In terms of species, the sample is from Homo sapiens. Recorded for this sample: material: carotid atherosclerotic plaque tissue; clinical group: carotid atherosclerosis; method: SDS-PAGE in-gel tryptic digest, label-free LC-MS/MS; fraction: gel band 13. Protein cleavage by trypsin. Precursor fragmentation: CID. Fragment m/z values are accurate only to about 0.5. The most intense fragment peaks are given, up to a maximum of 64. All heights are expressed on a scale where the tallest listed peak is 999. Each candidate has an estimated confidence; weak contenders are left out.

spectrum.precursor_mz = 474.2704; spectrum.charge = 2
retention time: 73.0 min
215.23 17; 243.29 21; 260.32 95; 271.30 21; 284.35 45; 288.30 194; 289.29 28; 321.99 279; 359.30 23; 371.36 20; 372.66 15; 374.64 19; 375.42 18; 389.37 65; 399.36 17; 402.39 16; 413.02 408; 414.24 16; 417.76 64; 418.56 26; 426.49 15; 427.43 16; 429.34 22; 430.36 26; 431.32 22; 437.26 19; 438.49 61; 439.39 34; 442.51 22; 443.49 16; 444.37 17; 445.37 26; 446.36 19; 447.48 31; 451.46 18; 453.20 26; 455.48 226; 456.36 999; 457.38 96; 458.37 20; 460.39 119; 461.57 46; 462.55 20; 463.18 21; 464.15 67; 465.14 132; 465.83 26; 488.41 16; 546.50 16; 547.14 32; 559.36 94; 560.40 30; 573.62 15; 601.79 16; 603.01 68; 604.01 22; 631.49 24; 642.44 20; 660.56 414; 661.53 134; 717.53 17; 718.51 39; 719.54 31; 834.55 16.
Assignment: IM[+15.9949]KAQ[+0.9840]ALR - high
Calculated mass: 946.5270 Da | Matched intensity: 29% | Bond coverage: 4 of 7 | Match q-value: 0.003
Labelled peaks:
m/z 660.56: b6
m/z 288.30: y2
m/z 661.53: b6+i
m/z 465.14: parent-H2O^2
m/z 460.39: b4
m/z 559.36: y5
m/z 389.37: b3
m/z 461.57: b4+i
m/z 560.40: y5+i
m/z 359.30: y3
m/z 271.30: y2-NH3
m/z 243.29: b2-H2O
m/z 642.44: b6-H2O
m/z 371.36: b3-H2O